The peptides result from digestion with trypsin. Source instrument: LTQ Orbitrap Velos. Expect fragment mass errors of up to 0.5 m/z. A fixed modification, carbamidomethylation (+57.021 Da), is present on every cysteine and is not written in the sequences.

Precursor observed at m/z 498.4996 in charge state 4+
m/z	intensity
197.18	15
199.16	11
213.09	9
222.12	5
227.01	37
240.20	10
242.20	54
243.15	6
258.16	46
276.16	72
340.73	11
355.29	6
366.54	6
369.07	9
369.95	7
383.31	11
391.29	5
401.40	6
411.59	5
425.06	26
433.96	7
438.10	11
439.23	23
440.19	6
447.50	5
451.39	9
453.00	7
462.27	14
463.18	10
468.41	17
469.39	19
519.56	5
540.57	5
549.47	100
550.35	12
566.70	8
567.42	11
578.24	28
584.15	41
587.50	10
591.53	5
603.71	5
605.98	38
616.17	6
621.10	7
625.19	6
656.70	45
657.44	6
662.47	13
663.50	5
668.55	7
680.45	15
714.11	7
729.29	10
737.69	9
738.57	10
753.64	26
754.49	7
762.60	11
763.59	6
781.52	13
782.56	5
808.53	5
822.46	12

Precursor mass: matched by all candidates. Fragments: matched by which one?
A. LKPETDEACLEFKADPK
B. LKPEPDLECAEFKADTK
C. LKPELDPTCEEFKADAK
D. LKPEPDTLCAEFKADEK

D (LKPEPDTLCAEFKADEK). Matches (b and y ions) = 6 for A, 12 for B, 12 for C and 22 for D.

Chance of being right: 0.99
Ion assignments:
| m/z | ion |
|---|---|
| 242.20 | b2 |
| 258.16 | y2-H2O |
| 276.16 | y2 |
| 340.73 | b6(2+) |
| 391.29 | y3 |
| 462.27 | y4 |
| 468.41 | b4 |
| 469.39 | y8(2+) |
| 549.47 | y9(2+) |
| 584.15 | y15(3+) |
| 605.98 | y10(2+) |
| 656.70 | y11(2+) |
| 662.47 | b6-H2O |
| 663.50 | b6-H2O M+1 |
| 680.45 | b6 |
| 714.11 | y12(2+) |
| 762.60 | y13(2+) |
| 781.52 | b7 |
| 782.56 | b7 M+1 |